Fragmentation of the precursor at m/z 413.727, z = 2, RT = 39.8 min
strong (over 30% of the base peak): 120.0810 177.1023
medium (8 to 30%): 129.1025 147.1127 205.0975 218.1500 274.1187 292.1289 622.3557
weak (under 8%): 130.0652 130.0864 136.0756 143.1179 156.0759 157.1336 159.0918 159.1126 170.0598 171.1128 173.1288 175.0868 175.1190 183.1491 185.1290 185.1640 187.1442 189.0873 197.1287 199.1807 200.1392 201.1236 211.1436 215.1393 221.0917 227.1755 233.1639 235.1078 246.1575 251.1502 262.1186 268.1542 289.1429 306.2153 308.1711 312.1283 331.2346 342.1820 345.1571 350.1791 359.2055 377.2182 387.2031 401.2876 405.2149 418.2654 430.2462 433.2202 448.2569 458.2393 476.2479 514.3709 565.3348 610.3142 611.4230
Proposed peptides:
- GFGFSLAK - firm, 99%
Modified residues: none
Chemical formula: C40H59N9O10
Monoisotopic mass: 825.4385 Da
Share of listed intensity explained: 72%
Bonds covered: 6 of 7
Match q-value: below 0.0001
Protein match: D-beta-hydroxybutyrate dehydrogenase, mitochondrial (Bdh1, Q80XN0)
Precursor neutral mass: 825.439 Da
Specificity: one end was not made by the enzyme
Fragment ions: 120.08 imm F; 129.10 y1-H2O; 130.09 y1-NH3; 147.11 y1; 157.13 internal LA-CO; 177.10 a2; 185.13 internal LA; 200.14 y2-H2O; 201.12 y2-NH3; 205.10 b2; 218.15 y2; 235.11 internal FS; 262.12 b3; 274.12 internal GFS-H2O; 292.13 internal GFS; 331.23 y3; 405.21 p-NH3++; 418.27 y4; 565.33 y5; 622.36 y6

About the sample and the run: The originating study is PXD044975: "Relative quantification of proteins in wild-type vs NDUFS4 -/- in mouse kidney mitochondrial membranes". Sample source (organism): Mus musculus. Experimental condition: material: kidney mitochondrial membranes; genotype: Ndufs4 knockout (-/-); health: Leigh syndrome model; time: age 4-5 weeks. The proteins had been digested by trypsin. The measurements used Q Exactive HF as the mass spectrometer and HCD for fragmentation.